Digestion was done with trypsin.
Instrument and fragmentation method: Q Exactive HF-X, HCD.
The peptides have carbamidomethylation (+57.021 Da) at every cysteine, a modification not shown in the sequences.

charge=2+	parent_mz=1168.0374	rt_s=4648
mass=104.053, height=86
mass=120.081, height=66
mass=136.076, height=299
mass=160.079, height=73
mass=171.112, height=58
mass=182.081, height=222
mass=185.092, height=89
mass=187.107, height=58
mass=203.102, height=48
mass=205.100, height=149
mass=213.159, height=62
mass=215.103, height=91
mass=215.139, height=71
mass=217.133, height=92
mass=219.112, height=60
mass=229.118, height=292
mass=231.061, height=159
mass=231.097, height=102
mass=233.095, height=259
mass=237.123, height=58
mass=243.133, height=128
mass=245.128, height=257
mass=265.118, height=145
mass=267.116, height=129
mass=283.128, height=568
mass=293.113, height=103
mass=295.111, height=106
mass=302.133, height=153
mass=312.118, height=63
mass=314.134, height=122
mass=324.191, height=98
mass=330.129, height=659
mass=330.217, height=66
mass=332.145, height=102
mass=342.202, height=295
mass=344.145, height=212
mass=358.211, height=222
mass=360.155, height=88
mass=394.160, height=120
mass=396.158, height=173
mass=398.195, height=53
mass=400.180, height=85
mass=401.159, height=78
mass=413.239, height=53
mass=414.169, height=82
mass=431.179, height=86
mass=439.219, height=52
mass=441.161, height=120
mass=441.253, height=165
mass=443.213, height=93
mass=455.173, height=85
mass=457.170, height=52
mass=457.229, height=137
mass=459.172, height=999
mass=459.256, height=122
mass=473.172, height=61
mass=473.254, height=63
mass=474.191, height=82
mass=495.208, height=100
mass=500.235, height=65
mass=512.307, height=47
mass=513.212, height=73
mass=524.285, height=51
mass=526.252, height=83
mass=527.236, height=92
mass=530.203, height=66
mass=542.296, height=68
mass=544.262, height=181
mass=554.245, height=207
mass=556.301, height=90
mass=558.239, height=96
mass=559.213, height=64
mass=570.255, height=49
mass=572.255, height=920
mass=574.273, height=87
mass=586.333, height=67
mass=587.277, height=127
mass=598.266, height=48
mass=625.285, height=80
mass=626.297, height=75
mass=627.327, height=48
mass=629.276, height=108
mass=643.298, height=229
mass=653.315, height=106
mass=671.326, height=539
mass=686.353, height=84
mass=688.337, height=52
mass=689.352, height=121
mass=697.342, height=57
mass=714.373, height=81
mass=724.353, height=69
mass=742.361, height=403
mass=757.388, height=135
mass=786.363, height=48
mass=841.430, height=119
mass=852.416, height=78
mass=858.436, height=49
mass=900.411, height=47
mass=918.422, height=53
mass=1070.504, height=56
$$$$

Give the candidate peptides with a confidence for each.
DDVELVAVNDPFITTEYMTY, near certain

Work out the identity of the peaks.
104.05 -> imm M, 120.08 -> imm F, 136.08 -> imm Y, 171.11 -> int(VA), 182.08 -> y1, 185.09 -> int(TT-H2O), 187.11 -> int(DV-CO), 203.10 -> int(TT), 205.10 -> int(MT-CO), 213.16 -> int(LV), 215.10 -> int(DV), 215.14 -> int(IT), 217.13 -> int(PF-CO), 229.12 -> int(VE), 231.06 -> b2, 231.10 -> int(TE), 233.10 -> int(MT), 243.13 -> int(EL), 245.13 -> int(PF), 265.12 -> y2-H2O, 267.12 -> int(YM-CO), 283.13 -> y2, 293.11 -> int(EY), 295.11 -> int(YM), 302.13 -> a3, 312.12 -> b3-H2O, 314.13 -> int(TTE-H2O), 324.19 -> int(VEL-H2O), 330.13 -> b3, 332.15 -> int(TTE), 342.20 -> int(VEL), 344.15 -> int(DVE), 358.21 -> int(PFI), 360.16 -> int(DPF), 394.16 -> int(TEY), 396.16 -> y3-H2O, 400.18 -> int(AVND), 413.24 -> int(ELVA), 414.17 -> y3, 431.18 -> a4, 441.16 -> b4-H2O, 457.23 -> int(DVEL), 459.17 -> b4, 459.26 -> int(PFIT), 495.21 -> int(TTEY), 544.26 -> a5, 554.25 -> b5-H2O, 572.26 -> b5, 653.32 -> b6-H2O, 671.33 -> b6, 689.35 -> int(PFITTE), 724.35 -> b7-H2O, 742.36 -> b7, 841.43 -> b8, 1070.50 -> b10

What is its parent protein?
Glyceraldehyde-3-phosphate dehydrogenase GAPC2, cytosolic (GAPC2, Q9FX54), residues 28 to 47 (other genes whose proteins hold it: 3).

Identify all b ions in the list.
b2, b3, b4, b5, b6, b7, b8 and b10.

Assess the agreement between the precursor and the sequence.
We calculate m/z 1168.0379, so the error is -0.5 ppm.